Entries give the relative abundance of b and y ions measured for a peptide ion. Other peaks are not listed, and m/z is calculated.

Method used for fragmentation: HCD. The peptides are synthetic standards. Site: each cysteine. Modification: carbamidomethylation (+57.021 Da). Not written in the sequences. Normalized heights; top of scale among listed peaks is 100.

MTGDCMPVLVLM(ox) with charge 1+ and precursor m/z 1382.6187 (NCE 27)
565.174 36 = b5,
687.411 100 = y6,
696.215 52 = b6,
892.336 67 = b8,
1005.420 72 = b9,
1104.489 72 = b10,
1217.573 22 = b11

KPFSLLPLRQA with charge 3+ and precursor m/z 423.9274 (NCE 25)
226.155 1 = b2,
292.679 55 = y5^2+,
349.221 2 = y6^2+,
373.223 1 = b3,
374.215 4 = y3,
460.255 4 = b4,
487.299 11 = y4,
573.340 71 = b5,
584.352 100 = y5,
686.424 21 = b6,
697.436 1 = y6

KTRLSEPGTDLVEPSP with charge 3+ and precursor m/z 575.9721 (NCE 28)
116.071 99 = y1,
203.103 15 = y2,
230.150 1 = b2,
300.155 35 = y3,
358.208 1 = b6^2+,
386.251 1 = b3,
406.735 1 = b7^2+,
429.198 2 = y4,
435.246 2 = b8^2+,
485.769 3 = b9^2+,
499.335 1 = b4,
543.283 26 = b10^2+,
599.825 44 = b11^2+,
641.350 2 = y6,
649.359 50 = b12^2+,
713.880 100 = b13^2+,
715.410 13 = b6,
762.407 7 = b14^2+,
805.923 32 = b15^2+,
812.462 1 = b7,
869.484 1 = b8,
970.532 1 = b9,
1085.559 4 = b10,
1198.643 3 = b11,
1297.711 3 = b12,
1426.754 1 = b13

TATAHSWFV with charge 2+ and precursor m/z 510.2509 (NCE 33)
118.086 100 = y1,
173.092 91 = b2,
265.155 74 = y2,
345.177 4 = b4,
378.177 4 = b7^2+,
451.234 4 = y3,
482.236 36 = b5,
569.268 68 = b6,
675.325 24 = y5,
746.362 8 = y6,
755.347 54 = b7,
847.410 24 = y7,
902.416 15 = b8,
918.447 8 = y8

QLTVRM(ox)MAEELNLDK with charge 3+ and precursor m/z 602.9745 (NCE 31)
147.113 24 = y1,
242.150 10 = b2,
262.140 30 = y2,
375.224 13 = y3,
489.267 17 = y4,
602.351 39 = y5,
605.278 2 = y10^2+,
683.329 38 = y11^2+,
731.393 30 = y6,
732.863 32 = y12^2+,
783.387 100 = y13^2+,
839.929 13 = y14^2+,
860.436 16 = y7,
931.473 18 = y8,
1209.549 2 = y10

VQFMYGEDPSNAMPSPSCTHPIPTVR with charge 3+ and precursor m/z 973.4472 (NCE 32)
175.119 13 = y1,
228.134 100 = b2,
274.187 3 = y2,
375.203 70 = b3,
410.245 1 = y7^2+,
460.769 1 = y8^2+,
472.288 52 = y4,
506.243 7 = b4,
540.785 2 = y9^2+,
584.301 1 = y10^2+,
585.372 4 = y5,
632.827 29 = y11^2+,
669.307 3 = b5,
676.343 11 = y12^2+,
682.425 68 = y6,
724.869 49 = y13^2+,
726.328 2 = b6,
790.390 18 = y14^2+,
819.484 15 = y7,
825.908 4 = y15^2+,
855.371 2 = b7,
882.930 4 = y16^2+,
920.531 7 = y8,
926.446 2 = y17^2+,
970.398 3 = b8,
974.972 39 = y18^2+,
1032.485 4 = y19^2+,
1080.562 4 = y9,
1097.007 1 = y20^2+,
1125.518 9 = y21^2+,
1167.594 4 = y10,
1207.049 8 = y22^2+,
1264.647 26 = y11,
1268.525 2 = b11,
1272.553 3 = b23^2+,
1272.569 3 = y23^2+,
1339.562 1 = b12,
1346.104 4 = y24^2+,
1351.679 10 = y12,
1448.731 93 = y13,
1579.772 13 = y14,
1650.809 5 = y15,
1851.884 1 = y17,
1948.937 1 = y18

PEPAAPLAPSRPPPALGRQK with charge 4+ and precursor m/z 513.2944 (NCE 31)
147.113 3 = y1,
227.103 44 = b2,
301.193 3 = y5^2+,
324.155 2 = b3,
395.193 3 = b4,
433.764 1 = y8^2+,
435.258 18 = y12^3+,
458.937 4 = y13^3+,
466.230 35 = b5,
482.290 2 = y9^2+,
488.294 9 = y4,
528.983 44 = y15^3+,
544.298 3 = b11^2+,
552.662 10 = y16^3+,
563.282 4 = b6,
603.857 4 = y11^2+,
608.692 34 = y18^3+,
641.351 1 = b13^2+,
652.383 100 = y12^2+,
672.415 4 = y6,
676.366 12 = b7,
687.902 44 = y13^2+,
725.396 5 = b15^2+,
744.444 18 = y14^2+,
747.404 2 = b8,
769.468 3 = y7,
792.970 66 = y15^2+,
828.489 17 = y16^2+,
864.007 9 = y17^2+,
963.573 3 = y9

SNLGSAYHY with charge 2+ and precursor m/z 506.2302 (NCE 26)
182.081 56 = y1,
202.082 100 = b2,
315.166 11 = b3,
319.140 15 = y2,
349.151 2 = y6^2+,
405.693 5 = y7^2+,
482.203 7 = y3,
553.241 12 = y4,
640.273 24 = y5,
697.294 81 = y6,
810.378 43 = y7

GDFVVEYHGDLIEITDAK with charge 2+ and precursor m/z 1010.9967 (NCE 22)
147.113 19 = y1,
218.150 90 = y2,
320.124 29 = b3,
333.177 18 = y3,
419.193 51 = b4,
434.225 43 = y4,
518.261 23 = b5,
547.309 16 = y5,
647.304 33 = b6,
676.351 42 = y6,
687.849 18 = y12^2+,
752.370 30 = y13^2+,
801.904 53 = y14^2+,
810.367 44 = b7,
851.438 12 = y15^2+,
902.519 16 = y8,
924.973 72 = y16^2+,
947.426 76 = b8,
1017.546 19 = y9,
1074.568 100 = y10,
1119.474 19 = b10,
1211.627 90 = y11,
1232.558 16 = b11,
1345.642 28 = b12,
1374.690 52 = y12,
1474.685 22 = b13,
1503.733 42 = y13,
1587.769 32 = b14,
1602.801 28 = y14,
1803.844 45 = b16

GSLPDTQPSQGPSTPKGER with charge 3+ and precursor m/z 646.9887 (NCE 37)
145.061 4 = b2,
175.119 14 = y1,
258.145 6 = b3,
293.669 7 = y5^2+,
304.162 2 = y2,
344.193 3 = y6^2+,
361.183 14 = y3,
436.235 8 = y8^2+,
464.746 19 = y9^2+,
489.278 5 = y4,
528.775 8 = y10^2+,
572.291 19 = y11^2+,
586.331 51 = y5,
620.818 100 = y12^2+,
684.847 3 = y13^2+,
687.378 9 = y6,
735.371 7 = y14^2+,
774.410 7 = y7,
792.884 4 = y15^2+,
841.411 13 = y16^2+,
871.463 37 = y8,
928.485 60 = y9,
1056.543 12 = y10,
1143.575 15 = y11,
1240.628 63 = y12

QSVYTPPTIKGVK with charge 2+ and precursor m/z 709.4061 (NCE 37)
147.113 41 = y1,
216.098 33 = b2,
315.166 25 = b3,
420.271 8 = y8^2+,
431.298 14 = y4,
544.382 11 = y5,
742.482 24 = y7,
839.535 100 = y8,
940.583 15 = y9,
987.515 7 = b9,
1103.646 10 = y10

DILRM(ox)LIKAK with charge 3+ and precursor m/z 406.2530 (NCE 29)
147.113 9 = y1,
218.150 12 = y2,
229.118 11 = b2,
230.168 1 = y4^2+,
249.655 1 = b4^2+,
323.173 3 = b5^2+,
346.245 10 = y3,
379.715 1 = b6^2+,
438.278 12 = y7^2+,
459.329 8 = y4,
494.820 100 = y8^2+,
498.303 2 = b4,
500.305 2 = b8^2+,
535.823 1 = b9^2+,
551.362 3 = y9^2+,
572.413 2 = y5,
645.339 3 = b5,
719.448 1 = y6,
758.423 3 = b6,
871.507 1 = b7

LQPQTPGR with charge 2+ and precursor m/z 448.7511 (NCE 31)
175.119 1 = y1,
242.150 20 = b2,
279.653 1 = y5^2+,
328.180 41 = y6^2+,
329.193 5 = y3,
430.241 9 = y4,
558.299 5 = y5,
655.352 100 = y6